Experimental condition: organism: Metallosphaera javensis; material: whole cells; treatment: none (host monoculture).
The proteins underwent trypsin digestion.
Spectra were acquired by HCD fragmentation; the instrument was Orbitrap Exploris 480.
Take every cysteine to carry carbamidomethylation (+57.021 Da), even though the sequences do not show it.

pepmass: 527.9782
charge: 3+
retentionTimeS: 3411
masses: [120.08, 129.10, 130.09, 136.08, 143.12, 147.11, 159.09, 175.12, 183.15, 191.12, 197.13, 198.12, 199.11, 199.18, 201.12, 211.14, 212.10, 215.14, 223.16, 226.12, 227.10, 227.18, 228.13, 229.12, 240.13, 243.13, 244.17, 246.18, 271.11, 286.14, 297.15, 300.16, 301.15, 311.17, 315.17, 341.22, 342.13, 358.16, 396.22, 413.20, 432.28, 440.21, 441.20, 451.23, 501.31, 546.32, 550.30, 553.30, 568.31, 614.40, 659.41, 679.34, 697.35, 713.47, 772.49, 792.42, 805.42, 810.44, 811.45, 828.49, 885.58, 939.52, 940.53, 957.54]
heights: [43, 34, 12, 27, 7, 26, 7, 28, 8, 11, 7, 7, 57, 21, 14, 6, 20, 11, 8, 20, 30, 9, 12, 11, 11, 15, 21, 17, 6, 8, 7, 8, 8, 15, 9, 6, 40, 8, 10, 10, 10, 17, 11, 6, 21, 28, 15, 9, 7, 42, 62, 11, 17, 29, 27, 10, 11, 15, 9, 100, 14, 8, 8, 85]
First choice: EKPNVELILNSVVK
Confidence: firm
Modifications: none | Calculated monoisotopic mass: 1580.9138 Da | Precursor mass error: -0.6 ppm | Bonds covered: 8 of 13 | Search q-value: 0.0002 | Precursor neutral mass: 1580.913 Da | Stretches of unproven order: E1-V5, S11-V12
Ion assignments:
* 129.10 = y1-H2O
* 130.09 = y1-NH3
* 147.11 = y1
* 226.12 = b4-H2O++
* 240.13 = b2-H2O
* 246.18 = y2
* 301.15 = int NSV
* 311.17 = int PNV
* 315.17 = int LNS
* 341.22 = int ILN
* 432.28 = y4
* 440.21 = int PNVE
* 451.23 = b4-H2O
* 546.32 = y5
* 550.30 = b5-H2O
* 553.30 = int PNVEL
* 568.31 = b5
* 659.41 = y6
* 679.34 = b6-H2O
* 697.35 = b6
* 772.49 = y7
* 792.42 = b7-H2O
* 810.44 = b7
* 885.58 = y8